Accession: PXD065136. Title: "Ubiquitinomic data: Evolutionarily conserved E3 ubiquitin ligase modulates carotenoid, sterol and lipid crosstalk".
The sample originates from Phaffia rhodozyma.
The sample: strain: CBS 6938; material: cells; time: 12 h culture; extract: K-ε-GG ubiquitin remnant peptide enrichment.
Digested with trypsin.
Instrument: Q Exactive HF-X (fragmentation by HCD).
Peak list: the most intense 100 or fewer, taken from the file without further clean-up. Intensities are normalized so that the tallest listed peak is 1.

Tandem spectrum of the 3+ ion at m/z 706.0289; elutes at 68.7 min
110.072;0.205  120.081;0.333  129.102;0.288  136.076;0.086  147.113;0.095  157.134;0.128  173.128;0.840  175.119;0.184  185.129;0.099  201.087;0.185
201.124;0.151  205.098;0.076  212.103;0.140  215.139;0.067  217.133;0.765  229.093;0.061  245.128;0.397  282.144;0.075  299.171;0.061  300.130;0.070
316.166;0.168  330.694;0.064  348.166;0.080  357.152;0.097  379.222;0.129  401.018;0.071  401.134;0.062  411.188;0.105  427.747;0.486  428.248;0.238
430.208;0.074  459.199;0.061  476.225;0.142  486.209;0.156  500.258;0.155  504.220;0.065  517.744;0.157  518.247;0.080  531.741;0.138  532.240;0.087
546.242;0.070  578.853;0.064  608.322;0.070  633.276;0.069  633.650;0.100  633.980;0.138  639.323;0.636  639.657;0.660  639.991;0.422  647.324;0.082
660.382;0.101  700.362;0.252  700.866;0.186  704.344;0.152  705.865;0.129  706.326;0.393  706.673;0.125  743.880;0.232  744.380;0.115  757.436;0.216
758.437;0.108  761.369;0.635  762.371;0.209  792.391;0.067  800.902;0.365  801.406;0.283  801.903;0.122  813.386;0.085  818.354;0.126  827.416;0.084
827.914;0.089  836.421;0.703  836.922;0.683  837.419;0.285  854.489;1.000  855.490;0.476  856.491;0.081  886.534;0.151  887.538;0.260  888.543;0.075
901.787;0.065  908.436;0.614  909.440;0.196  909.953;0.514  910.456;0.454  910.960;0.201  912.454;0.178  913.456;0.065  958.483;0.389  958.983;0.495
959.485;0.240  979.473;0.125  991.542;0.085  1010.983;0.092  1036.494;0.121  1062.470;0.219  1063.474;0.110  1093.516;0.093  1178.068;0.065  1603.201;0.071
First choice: SLPFANSPSHSHPPPFLQR
Certainty: 99%
Modifications: none; Matched intensity: 64%; Bond coverage: 12 of 18; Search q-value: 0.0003; From protein: Uncharacterized conserved protein (A0A0F7SRU9); Species: Phaffia rhodozyma
Peak annotations:
175.119: y1 +R
660.382: y5
330.694: y5++
757.436: y6 +P
379.222: y6++
854.489: y7 +P
427.747: y7++
991.542: y8 +H
608.322: y10++ +HS
700.362: y12++ +PS
743.880: y13++ +S
800.902: y14++ +N
836.421: y15++ +A
909.953: y16++ +F
958.483: y17++ +P
639.323: y17+++
201.124: b2 +SL
792.391: y14-NH3++
827.416: y15-H2O++
173.128: a2
217.133: internal-PF-CO
245.128: internal-PF
316.166: internal-PFA
430.208: internal-PFAN
546.242: internal-PSHSH
110.072: H immonium
120.081: F immonium
428.248: y7++ isotope
639.657: y17+++ isotope
639.991: y17+++ 2nd isotope
700.866: y12++ isotope
744.380: y13++ isotope
758.437: y6 isotope
801.406: y14++ isotope
801.903: y14++ 2nd isotope
827.914: y15-H2O++ isotope
836.922: y15++ isotope
837.419: y15++ 2nd isotope
855.490: y7 isotope
856.491: y7 2nd isotope
910.456: y16++ isotope
910.960: y16++ 2nd isotope
958.983: y17++ isotope
959.485: y17++ 2nd isotope